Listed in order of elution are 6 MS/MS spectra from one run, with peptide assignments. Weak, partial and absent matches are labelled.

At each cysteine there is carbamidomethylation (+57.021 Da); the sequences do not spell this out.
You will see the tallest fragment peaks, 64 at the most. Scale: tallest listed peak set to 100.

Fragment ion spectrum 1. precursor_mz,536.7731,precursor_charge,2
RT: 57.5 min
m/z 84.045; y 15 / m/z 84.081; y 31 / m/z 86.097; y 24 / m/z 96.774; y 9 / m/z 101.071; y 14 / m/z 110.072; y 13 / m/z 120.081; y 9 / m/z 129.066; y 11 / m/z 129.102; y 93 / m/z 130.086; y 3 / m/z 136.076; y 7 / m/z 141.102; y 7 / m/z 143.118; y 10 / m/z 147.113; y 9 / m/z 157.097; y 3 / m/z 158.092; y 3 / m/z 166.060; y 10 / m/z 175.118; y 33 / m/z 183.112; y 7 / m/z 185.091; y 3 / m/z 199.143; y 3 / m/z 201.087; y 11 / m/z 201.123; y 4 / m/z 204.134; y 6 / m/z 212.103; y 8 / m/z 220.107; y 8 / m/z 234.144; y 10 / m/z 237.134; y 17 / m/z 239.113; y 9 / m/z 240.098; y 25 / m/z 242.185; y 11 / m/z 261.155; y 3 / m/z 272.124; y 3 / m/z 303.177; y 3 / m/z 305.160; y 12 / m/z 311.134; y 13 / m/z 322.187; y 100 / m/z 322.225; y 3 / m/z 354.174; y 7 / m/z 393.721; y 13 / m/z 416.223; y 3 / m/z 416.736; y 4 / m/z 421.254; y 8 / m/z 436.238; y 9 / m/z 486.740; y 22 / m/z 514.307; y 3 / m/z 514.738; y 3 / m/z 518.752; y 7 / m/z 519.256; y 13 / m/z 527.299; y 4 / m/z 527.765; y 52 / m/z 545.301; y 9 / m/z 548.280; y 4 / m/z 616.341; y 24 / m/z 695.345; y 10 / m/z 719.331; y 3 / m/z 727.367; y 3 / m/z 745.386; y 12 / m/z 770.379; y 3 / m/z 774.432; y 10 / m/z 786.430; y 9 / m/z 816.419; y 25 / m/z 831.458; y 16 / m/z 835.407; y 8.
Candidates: {"QQAEAELQR": "near certain, 99%"}
PTMs: none
Monoisotopic mass: 1071.5309 Da
Precursor error: +0.7 ppm
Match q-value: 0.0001
What each peak is:
m/z 84.045; y 15; ann imm. E-H2O / m/z 84.081; y 31; ann unknown / m/z 86.097; y 24; ann imm. L/I / m/z 96.774; y 9; ann unknown / m/z 101.071; y 14; ann a1 / m/z 110.072; y 13; ann unknown / m/z 120.081; y 9; ann unknown / m/z 129.066; y 11; ann unknown / m/z 129.102; y 93; ann unknown / m/z 130.086; y 3; ann unknown / m/z 136.076; y 7; ann unknown / m/z 141.102; y 7; ann unknown / m/z 143.118; y 10; ann unknown / m/z 147.113; y 9; ann unknown / m/z 157.097; y 3; ann unknown / m/z 158.092; y 3; ann y1-NH3 / m/z 166.060; y 10; ann unknown / m/z 175.118; y 33; ann y1 / m/z 183.112; y 7; ann unknown / m/z 185.091; y 3; ann unknown / m/z 199.143; y 3; ann unknown / m/z 201.087; y 11; ann unknown / m/z 201.123; y 4; ann unknown / m/z 204.134; y 6; ann unknown / m/z 212.103; y 8; ann unknown / m/z 220.107; y 8; ann unknown / m/z 234.144; y 10; ann unknown / m/z 237.134; y 17; ann unknown / m/z 239.113; y 9; ann b2-H2O / m/z 240.098; y 25; ann b2-NH3 / m/z 242.185; y 11; ann unknown / m/z 261.155; y 3; ann unknown / m/z 272.124; y 3; ann internal AEA / m/z 303.177; y 3; ann y2 / m/z 305.160; y 12; ann unknown / m/z 311.134; y 13; ann b3-NH3 / m/z 322.187; y 100; ann unknown / m/z 322.225; y 3; ann unknown / m/z 354.174; y 7; ann unknown / m/z 393.721; y 13; ann unknown / m/z 416.223; y 3; ann unknown / m/z 416.736; y 4; ann unknown / m/z 421.254; y 8; ann unknown / m/z 436.238; y 9; ann unknown / m/z 486.740; y 22; ann unknown / m/z 514.307; y 3; ann unknown / m/z 514.738; y 3; ann unknown / m/z 518.752; y 7; ann unknown / m/z 519.256; y 13; ann unknown / m/z 527.299; y 4; ann y4-H2O / m/z 527.765; y 52; ann parent-H2O^2 / m/z 545.301; y 9; ann y4 / m/z 548.280; y 4; ann unknown / m/z 616.341; y 24; ann y5 / m/z 695.345; y 10; ann unknown / m/z 719.331; y 3; ann unknown / m/z 727.367; y 3; ann y6-H2O / m/z 745.386; y 12; ann y6 / m/z 770.379; y 3; ann unknown / m/z 774.432; y 10; ann unknown / m/z 786.430; y 9; ann unknown / m/z 816.419; y 25; ann y7 / m/z 831.458; y 16; ann unknown / m/z 835.407; y 8; ann unknown.

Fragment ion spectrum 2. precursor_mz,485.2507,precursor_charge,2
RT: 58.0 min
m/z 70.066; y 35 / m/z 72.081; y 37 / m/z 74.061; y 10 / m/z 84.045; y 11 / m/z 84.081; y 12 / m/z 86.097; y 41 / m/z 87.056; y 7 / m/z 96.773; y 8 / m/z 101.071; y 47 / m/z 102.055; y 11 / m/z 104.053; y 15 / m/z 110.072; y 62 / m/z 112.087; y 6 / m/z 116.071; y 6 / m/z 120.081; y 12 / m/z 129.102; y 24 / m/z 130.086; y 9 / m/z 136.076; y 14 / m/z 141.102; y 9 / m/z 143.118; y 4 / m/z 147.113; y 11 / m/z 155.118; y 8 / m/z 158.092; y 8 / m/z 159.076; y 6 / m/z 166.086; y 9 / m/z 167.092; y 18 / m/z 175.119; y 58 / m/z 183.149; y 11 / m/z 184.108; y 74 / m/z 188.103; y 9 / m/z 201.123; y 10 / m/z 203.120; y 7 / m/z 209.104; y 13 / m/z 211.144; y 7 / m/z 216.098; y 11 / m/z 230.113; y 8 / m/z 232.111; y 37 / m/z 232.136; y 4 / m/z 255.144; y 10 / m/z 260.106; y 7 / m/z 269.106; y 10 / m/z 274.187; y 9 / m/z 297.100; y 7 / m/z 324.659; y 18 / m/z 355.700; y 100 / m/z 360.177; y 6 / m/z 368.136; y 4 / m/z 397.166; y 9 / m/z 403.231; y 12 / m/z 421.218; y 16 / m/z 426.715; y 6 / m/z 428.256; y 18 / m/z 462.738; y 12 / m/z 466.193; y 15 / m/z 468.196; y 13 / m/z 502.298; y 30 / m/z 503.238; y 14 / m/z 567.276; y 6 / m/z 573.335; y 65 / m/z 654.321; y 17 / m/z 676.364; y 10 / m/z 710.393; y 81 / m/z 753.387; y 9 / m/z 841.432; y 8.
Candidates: none found

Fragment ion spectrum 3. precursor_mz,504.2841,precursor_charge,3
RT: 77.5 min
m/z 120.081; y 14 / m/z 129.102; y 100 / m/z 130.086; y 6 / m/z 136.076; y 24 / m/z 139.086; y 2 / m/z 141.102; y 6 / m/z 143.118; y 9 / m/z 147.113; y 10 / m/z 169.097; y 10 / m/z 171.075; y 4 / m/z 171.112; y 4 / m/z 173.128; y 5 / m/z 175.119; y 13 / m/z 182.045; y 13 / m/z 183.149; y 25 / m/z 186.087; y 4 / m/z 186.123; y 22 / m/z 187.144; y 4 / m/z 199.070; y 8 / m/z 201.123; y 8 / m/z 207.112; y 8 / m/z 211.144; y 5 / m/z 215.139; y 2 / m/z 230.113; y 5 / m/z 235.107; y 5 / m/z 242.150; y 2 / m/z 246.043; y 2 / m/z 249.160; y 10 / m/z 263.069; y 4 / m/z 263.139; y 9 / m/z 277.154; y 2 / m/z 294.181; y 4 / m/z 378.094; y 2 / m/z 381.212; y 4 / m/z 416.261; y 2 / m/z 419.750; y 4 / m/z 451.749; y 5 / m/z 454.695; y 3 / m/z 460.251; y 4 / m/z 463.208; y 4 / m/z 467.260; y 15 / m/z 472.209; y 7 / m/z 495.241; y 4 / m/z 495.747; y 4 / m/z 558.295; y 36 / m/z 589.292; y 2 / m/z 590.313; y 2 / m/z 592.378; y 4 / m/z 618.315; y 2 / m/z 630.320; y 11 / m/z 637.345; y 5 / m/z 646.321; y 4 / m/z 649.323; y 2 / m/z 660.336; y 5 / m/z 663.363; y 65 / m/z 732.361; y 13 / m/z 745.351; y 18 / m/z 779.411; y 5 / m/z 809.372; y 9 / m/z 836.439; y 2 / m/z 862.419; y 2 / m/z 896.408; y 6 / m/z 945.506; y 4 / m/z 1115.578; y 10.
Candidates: {"GKPIPRPGTPESFK": "very likely, 90%"}
PTMs: none
Monoisotopic mass: 1509.8304 Da
Precursor error: +0.1 ppm
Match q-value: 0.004
What each peak is:
m/z 120.081; y 14; ann imm. F / m/z 129.102; y 100; ann y1-H2O / m/z 130.086; y 6; ann y1-NH3 / m/z 136.076; y 24; ann unknown / m/z 139.086; y 2; ann unknown / m/z 141.102; y 6; ann unknown / m/z 143.118; y 9; ann unknown / m/z 147.113; y 10; ann y1 / m/z 169.097; y 10; ann b2-NH3 / m/z 171.075; y 4; ann unknown / m/z 171.112; y 4; ann unknown / m/z 173.128; y 5; ann unknown / m/z 175.119; y 13; ann unknown / m/z 182.045; y 13; ann unknown / m/z 183.149; y 25; ann unknown / m/z 186.087; y 4; ann unknown / m/z 186.123; y 22; ann b2 / m/z 187.144; y 4; ann unknown / m/z 199.070; y 8; ann unknown / m/z 201.123; y 8; ann unknown / m/z 207.112; y 8; ann unknown / m/z 211.144; y 5; ann unknown / m/z 215.139; y 2; ann unknown / m/z 230.113; y 5; ann unknown / m/z 235.107; y 5; ann unknown / m/z 242.150; y 2; ann unknown / m/z 246.043; y 2; ann unknown / m/z 249.160; y 10; ann unknown / m/z 263.069; y 4; ann unknown / m/z 263.139; y 9; ann unknown / m/z 277.154; y 2; ann y2-NH3 / m/z 294.181; y 4; ann y2 / m/z 378.094; y 2; ann unknown / m/z 381.212; y 4; ann y3 / m/z 416.261; y 2; ann unknown / m/z 419.750; y 4; ann unknown / m/z 451.749; y 5; ann unknown / m/z 454.695; y 3; ann unknown / m/z 460.251; y 4; ann unknown / m/z 463.208; y 4; ann unknown / m/z 467.260; y 15; ann unknown / m/z 472.209; y 7; ann unknown / m/z 495.241; y 4; ann unknown / m/z 495.747; y 4; ann unknown / m/z 558.295; y 36; ann y10^2 / m/z 589.292; y 2; ann y5-H2O / m/z 590.313; y 2; ann unknown / m/z 592.378; y 4; ann unknown / m/z 618.315; y 2; ann unknown / m/z 630.320; y 11; ann unknown / m/z 637.345; y 5; ann unknown / m/z 646.321; y 4; ann unknown / m/z 649.323; y 2; ann unknown / m/z 660.336; y 5; ann unknown / m/z 663.363; y 65; ann y12^2 / m/z 732.361; y 13; ann unknown / m/z 745.351; y 18; ann unknown / m/z 779.411; y 5; ann unknown / m/z 809.372; y 9; ann unknown / m/z 836.439; y 2; ann unknown / m/z 862.419; y 2; ann unknown / m/z 896.408; y 6; ann unknown / m/z 945.506; y 4; ann unknown / m/z 1115.578; y 10; ann y10.

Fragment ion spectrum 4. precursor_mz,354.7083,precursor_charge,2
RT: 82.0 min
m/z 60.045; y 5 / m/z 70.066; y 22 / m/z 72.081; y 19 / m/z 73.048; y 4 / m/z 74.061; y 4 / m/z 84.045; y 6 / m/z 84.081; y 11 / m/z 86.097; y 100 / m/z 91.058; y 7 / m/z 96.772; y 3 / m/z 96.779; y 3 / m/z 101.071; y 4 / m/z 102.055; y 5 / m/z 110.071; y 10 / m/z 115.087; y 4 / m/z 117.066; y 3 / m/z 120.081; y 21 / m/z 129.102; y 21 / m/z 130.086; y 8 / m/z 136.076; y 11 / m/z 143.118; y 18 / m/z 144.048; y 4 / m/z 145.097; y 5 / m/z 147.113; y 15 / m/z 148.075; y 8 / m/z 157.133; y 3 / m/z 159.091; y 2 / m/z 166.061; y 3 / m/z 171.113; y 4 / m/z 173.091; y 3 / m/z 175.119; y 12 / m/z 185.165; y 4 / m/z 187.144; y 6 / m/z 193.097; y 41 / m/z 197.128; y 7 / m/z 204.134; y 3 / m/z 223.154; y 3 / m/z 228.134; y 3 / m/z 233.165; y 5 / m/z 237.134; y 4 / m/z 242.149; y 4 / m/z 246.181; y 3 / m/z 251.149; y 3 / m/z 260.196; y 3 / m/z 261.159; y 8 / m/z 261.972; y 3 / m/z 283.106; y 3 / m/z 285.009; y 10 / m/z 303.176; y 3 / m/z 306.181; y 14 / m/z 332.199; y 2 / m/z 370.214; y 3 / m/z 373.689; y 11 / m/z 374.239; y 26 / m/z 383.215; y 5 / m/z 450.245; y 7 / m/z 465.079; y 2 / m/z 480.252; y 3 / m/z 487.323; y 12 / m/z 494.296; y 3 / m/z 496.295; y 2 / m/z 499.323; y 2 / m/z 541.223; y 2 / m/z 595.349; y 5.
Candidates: {"FTKAGGK": "toss-up, 55%"}
What each peak is:
m/z 60.045; y 5; ann unknown / m/z 70.066; y 22; ann unknown / m/z 72.081; y 19; ann unknown / m/z 73.048; y 4; ann unknown / m/z 74.061; y 4; ann imm. T / m/z 84.045; y 6; ann unknown / m/z 84.081; y 11; ann imm. K-NH3 / m/z 86.097; y 100; ann unknown / m/z 91.058; y 7; ann unknown / m/z 96.772; y 3; ann unknown / m/z 96.779; y 3; ann unknown / m/z 101.071; y 4; ann unknown / m/z 102.055; y 5; ann unknown / m/z 110.071; y 10; ann unknown / m/z 115.087; y 4; ann unknown / m/z 117.066; y 3; ann unknown / m/z 120.081; y 21; ann imm. F / m/z 129.102; y 21; ann y1-H2O / m/z 130.086; y 8; ann y1-NH3 / m/z 136.076; y 11; ann unknown / m/z 143.118; y 18; ann unknown / m/z 144.048; y 4; ann unknown / m/z 145.097; y 5; ann unknown / m/z 147.113; y 15; ann y1 / m/z 148.075; y 8; ann unknown / m/z 157.133; y 3; ann unknown / m/z 159.091; y 2; ann unknown / m/z 166.061; y 3; ann unknown / m/z 171.113; y 4; ann unknown / m/z 173.091; y 3; ann unknown / m/z 175.119; y 12; ann unknown / m/z 185.165; y 4; ann unknown / m/z 187.144; y 6; ann unknown / m/z 193.097; y 41; ann unknown / m/z 197.128; y 7; ann unknown / m/z 204.134; y 3; ann y2 / m/z 223.154; y 3; ann unknown / m/z 228.134; y 3; ann unknown / m/z 233.165; y 5; ann unknown / m/z 237.134; y 4; ann unknown / m/z 242.149; y 4; ann unknown / m/z 246.181; y 3; ann unknown / m/z 251.149; y 3; ann unknown / m/z 260.196; y 3; ann unknown / m/z 261.159; y 8; ann y3 / m/z 261.972; y 3; ann unknown / m/z 283.106; y 3; ann unknown / m/z 285.009; y 10; ann unknown / m/z 303.176; y 3; ann unknown / m/z 306.181; y 14; ann unknown / m/z 332.199; y 2; ann y4 / m/z 370.214; y 3; ann unknown / m/z 373.689; y 11; ann unknown / m/z 374.239; y 26; ann unknown / m/z 383.215; y 5; ann unknown / m/z 450.245; y 7; ann unknown / m/z 465.079; y 2; ann unknown / m/z 480.252; y 3; ann unknown / m/z 487.323; y 12; ann unknown / m/z 494.296; y 3; ann unknown / m/z 496.295; y 2; ann unknown / m/z 499.323; y 2; ann unknown / m/z 541.223; y 2; ann unknown / m/z 595.349; y 5; ann unknown.

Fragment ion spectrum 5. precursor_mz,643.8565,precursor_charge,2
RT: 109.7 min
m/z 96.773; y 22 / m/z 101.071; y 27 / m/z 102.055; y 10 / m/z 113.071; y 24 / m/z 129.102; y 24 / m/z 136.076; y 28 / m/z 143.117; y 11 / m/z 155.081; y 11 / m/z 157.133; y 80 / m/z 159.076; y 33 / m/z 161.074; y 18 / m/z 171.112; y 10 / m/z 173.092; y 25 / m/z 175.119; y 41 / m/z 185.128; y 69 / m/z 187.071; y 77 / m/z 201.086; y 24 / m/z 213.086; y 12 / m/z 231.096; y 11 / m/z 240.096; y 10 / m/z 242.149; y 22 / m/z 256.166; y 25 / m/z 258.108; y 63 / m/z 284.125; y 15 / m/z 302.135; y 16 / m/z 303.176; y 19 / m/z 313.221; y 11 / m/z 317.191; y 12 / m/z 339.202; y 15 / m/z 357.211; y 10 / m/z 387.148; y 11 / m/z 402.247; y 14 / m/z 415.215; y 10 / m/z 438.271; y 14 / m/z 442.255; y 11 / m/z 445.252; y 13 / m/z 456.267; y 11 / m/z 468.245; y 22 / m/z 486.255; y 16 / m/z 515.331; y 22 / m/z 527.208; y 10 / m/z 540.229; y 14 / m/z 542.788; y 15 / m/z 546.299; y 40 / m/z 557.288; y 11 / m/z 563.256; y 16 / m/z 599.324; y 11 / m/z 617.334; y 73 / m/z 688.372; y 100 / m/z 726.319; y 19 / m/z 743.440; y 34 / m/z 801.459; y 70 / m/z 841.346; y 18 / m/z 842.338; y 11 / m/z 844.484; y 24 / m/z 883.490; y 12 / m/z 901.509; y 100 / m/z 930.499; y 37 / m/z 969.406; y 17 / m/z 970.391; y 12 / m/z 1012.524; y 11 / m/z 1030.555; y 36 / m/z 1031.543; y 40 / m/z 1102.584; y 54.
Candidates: no confident match
Several fragments fit a peptide of similar m/z: DAAEGTVELVQR (2+, m/z 644.33): y1 175.119, b2 187.071, b3 258.108, y2 303.176, b4 387.148, y3 402.247, y4 515.331, y6 743.440, y7 844.484, y8 901.509, y9 1030.555

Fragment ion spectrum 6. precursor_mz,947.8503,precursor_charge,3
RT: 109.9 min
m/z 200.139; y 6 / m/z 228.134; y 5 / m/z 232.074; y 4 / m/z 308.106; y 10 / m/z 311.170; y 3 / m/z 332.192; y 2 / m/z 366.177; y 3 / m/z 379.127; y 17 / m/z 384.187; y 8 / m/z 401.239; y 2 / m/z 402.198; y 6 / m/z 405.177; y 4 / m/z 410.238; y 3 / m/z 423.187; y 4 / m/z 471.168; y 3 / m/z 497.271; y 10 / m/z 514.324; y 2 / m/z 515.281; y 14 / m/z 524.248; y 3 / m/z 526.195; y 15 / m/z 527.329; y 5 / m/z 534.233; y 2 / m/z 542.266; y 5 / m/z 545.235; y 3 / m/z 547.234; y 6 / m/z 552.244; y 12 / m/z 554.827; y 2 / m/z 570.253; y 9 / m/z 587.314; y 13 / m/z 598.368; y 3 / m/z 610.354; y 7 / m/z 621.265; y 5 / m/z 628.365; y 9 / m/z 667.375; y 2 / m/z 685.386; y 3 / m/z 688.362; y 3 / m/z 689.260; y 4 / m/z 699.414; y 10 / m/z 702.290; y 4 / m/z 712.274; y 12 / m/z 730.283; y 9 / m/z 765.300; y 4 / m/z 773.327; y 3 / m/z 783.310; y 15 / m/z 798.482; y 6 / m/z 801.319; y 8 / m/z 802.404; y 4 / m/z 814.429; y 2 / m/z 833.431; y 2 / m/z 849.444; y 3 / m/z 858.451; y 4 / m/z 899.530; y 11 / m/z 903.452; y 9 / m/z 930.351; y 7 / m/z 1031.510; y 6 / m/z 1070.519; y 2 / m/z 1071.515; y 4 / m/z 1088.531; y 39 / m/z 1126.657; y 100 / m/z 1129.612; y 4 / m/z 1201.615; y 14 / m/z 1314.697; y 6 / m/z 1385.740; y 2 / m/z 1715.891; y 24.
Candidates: unassigned

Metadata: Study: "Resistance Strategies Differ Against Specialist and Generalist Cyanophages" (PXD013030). Sample details: organism: Synechococcus; treatment: cyanophage infection. Proteins were proteolysed with trypsin. Fragmentation by HCD; spectra measured on Q Exactive.